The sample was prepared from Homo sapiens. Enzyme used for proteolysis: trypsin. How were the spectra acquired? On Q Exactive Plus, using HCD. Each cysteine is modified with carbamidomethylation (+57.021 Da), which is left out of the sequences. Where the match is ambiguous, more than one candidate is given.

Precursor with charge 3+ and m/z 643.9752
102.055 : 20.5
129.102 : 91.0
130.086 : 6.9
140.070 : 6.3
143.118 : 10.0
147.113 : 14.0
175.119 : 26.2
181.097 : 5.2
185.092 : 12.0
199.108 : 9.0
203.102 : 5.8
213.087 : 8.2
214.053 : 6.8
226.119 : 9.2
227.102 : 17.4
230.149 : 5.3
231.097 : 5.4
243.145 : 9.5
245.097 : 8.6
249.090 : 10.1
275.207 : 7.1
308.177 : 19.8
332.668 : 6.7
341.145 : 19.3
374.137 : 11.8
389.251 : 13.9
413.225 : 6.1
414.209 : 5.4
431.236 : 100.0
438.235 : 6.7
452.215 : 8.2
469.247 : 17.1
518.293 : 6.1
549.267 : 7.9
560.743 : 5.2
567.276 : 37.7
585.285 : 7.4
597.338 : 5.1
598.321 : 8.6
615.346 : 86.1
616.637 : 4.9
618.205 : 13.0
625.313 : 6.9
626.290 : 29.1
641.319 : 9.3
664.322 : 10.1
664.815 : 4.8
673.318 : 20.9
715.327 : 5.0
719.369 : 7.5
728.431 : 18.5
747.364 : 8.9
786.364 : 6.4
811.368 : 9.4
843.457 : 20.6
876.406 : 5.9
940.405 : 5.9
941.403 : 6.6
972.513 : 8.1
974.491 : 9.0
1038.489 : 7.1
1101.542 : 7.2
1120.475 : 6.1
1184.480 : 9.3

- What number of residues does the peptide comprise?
  Number of residues: 16.

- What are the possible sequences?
  ETKPEPM(+15.99)EEDLPENKK
Confidence: high

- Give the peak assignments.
  - a1, 102.06
- y1-H2O, 129.10
- y1-NH3, 130.09
- y1, 147.11
- internal-PE-CO, 199.11
- a2, 203.10
- b2-H2O, 213.09
- internal-PE, 227.10
- internal-TK, 230.15
- b2, 231.10
- internal-NK, 243.15
- internal-PM(+15.99), 245.10
- y2, 275.21
- y5^2+, 308.18
- b6-H2O^2+, 332.67
- internal-PEN, 341.15
- internal-EPM(+15.99), 374.14
- y3, 389.25
- y7-H2O^2+, 413.23
- b4-H2O, 438.24
- y4, 518.29
- b5-H2O, 567.28
- b5, 585.29
- y5-H2O, 597.34
- y5-NH3, 598.32
- y5, 615.35
- internal-PM(+15.99)EED, 618.21
- y11-CH4SO^2+, 641.32
- y11^2+, 673.32
- y6, 728.43
- y13^2+, 786.36
- b7-H2O, 811.37
- y7, 843.46
- b8-H2O, 940.41
- b8-H2O isotope, 941.40
- y9, 1101.54
- b10-H2O, 1184.48

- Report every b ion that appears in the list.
  b2 and b5.

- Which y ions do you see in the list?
  y1, y2, y3, y4, y5, y6, y7, y9, y11 and y13.

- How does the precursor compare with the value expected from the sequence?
  The error is 0.0 ppm relative to the theoretical m/z of 643.9752.

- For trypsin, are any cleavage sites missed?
  Number missed: 1, directly after K15.